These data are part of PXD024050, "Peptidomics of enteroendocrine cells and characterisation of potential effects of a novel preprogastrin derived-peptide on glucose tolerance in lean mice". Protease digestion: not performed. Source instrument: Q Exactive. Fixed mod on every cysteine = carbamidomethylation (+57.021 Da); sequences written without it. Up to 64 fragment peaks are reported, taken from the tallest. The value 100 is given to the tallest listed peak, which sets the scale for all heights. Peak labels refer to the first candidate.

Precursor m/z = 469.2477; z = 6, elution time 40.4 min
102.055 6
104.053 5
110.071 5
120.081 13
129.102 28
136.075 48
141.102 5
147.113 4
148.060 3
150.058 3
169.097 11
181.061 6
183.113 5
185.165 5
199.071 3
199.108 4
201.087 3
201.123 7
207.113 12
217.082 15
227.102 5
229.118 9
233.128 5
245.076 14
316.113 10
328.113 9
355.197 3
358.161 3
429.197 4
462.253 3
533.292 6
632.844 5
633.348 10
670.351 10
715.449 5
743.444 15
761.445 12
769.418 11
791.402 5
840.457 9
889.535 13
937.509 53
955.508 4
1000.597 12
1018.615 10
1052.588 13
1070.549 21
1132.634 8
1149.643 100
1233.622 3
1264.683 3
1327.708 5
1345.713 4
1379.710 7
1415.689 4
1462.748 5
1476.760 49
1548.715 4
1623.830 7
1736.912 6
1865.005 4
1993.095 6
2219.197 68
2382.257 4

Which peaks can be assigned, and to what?
- 150.058: y1
- 633.348: y5
- 761.445: y6
- 889.535: y7
- 1149.643: y9
- 1264.683: y10
- 632.844: y10^2
- 1379.710: y11
- 1476.760: y12
- 1623.830: y13
- 1736.912: y14
- 1865.005: y15
- 1993.095: y16
- 2219.197: y18
- 2382.257: y19
- 229.118: b2
- 358.161: b3
- 429.197: b4
- 1132.634: y9-NH3
- 201.123: a2
- 199.108: internal PE-CO
- 201.087: internal EA
- 217.082: internal DE-CO
- 227.102: internal PE
- 245.076: internal DE
- 316.113: internal DEA
- 328.113: internal PDD
- 355.197: internal PEK
- 743.444: internal PEKKLF
- 102.055: imm(E)
- 104.053: imm(M)
- 120.081: imm(F)
- 136.075: imm(Y)

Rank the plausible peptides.
LDEAYPEKKLFPDDPYKKARQKM 99%

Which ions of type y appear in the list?
y1, y5, y6, y7, y9, y10, y11, y12, y13, y14, y15, y16, y18 and y19.

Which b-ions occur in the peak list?
b2, b3 and b4.

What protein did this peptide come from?
Glutathione S-transferase omega-1 (Gsto1, O09131), residues 93 to 115.